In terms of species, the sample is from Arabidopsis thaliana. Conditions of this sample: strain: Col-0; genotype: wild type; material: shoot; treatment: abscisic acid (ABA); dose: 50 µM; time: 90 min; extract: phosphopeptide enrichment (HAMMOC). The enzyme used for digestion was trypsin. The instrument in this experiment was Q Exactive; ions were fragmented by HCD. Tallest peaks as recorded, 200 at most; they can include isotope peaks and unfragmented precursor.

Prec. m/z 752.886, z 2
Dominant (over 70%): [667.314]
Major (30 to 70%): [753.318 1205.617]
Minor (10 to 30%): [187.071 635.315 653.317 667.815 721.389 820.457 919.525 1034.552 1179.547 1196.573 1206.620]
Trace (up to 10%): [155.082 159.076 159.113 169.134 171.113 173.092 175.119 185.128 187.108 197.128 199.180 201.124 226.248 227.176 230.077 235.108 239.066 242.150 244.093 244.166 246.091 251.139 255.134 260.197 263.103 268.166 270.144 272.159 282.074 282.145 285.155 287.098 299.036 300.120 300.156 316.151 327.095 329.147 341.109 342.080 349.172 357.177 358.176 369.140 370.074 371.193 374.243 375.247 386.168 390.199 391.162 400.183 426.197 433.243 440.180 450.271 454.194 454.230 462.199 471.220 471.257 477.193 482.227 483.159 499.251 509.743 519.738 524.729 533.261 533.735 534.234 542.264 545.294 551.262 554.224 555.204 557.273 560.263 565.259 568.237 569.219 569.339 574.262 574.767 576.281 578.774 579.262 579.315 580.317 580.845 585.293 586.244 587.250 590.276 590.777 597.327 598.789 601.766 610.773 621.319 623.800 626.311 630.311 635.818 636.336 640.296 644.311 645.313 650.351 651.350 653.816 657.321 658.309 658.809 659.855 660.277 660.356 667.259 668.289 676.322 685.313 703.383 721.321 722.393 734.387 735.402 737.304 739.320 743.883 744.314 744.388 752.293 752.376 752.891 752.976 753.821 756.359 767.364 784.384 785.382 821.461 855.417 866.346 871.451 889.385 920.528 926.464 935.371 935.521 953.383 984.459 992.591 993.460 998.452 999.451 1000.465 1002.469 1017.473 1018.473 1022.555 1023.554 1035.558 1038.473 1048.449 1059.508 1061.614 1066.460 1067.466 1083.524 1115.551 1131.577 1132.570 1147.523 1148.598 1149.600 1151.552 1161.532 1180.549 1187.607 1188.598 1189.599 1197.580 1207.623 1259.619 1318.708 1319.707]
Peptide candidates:
1. DALGNDVVAAEW(kyn)LK, probability 90%
Mods: oxidation to kynurenine on W12
Molecular formula: C66H105N17O23
Explained intensity: 39%
Observed mass: 1503.757 Da
Order not fixed by the main ion series: D1-A2, L13-K14
Fragment matches: 159.076 (a2+), 171.113 (internal LG), 185.128 (internal AL), 187.071 (b2+), 230.077 (internal ND), 242.150 (internal ALG), 260.197 (y2+), 272.159 (a3+), 282.145 (b3-H2O+), 285.155 (internal LGN), 287.098 (internal GND), 300.156 (b3+), 329.147 (internal NDV), 357.177 (b4+), 358.176 (b4+ 13C), 371.193 (internal VAAE), 386.168 (internal GNDV), 391.162 (internal AEW(kyn)), 400.183 (internal LGND), 433.243 (y3-NH3+), 450.271 (y3+), 454.194 (b5-NH3+), 462.199 (internal AAEW(kyn)), 471.220 (b5+), 568.237 (b6-H2O+), 569.219 (b6-NH3+), 579.315 (y4+), 580.317 (y4+ 13C), 586.244 (b6+), 587.250 (b6+ 13C), 650.351 (y5+), 651.350 (y5+ 13C), 657.321 (a7+), 659.855 (y12++), 660.356 (y12++ 13C), 668.289 (b7-NH3+), 685.313 (b7+), 703.383 (y6-H2O+), 721.389 (y6+), 722.393 (y6+ 13C), 743.883 (prec-H2O++), 744.388 (prec-H2O++ 13C), 752.891 (prec++), 767.364 (b8-NH3+), 784.384 (b8+), 785.382 (b8+ 13C), 820.457 (y7+), 821.461 (y7+ 13C), 855.417 (b9+), 919.525 (y8+), 920.528 (y8+ 13C), 926.464 (b10+), 1034.552 (y9+), 1035.558 (y9+ 13C), 1038.473 (b11-NH3+), 1131.577 (y10-NH3+), 1148.598 (y10+), 1149.600 (y10+ 13C), 1187.607 (y11-H2O+), 1188.598 (y11-NH3+), 1189.599 (y11-NH3+ 13C), 1205.617 (y11+), 1206.620 (y11+ 13C), 1207.623 (y11+ 13C2), 1318.708 (y12+), 1319.707 (y12+ 13C)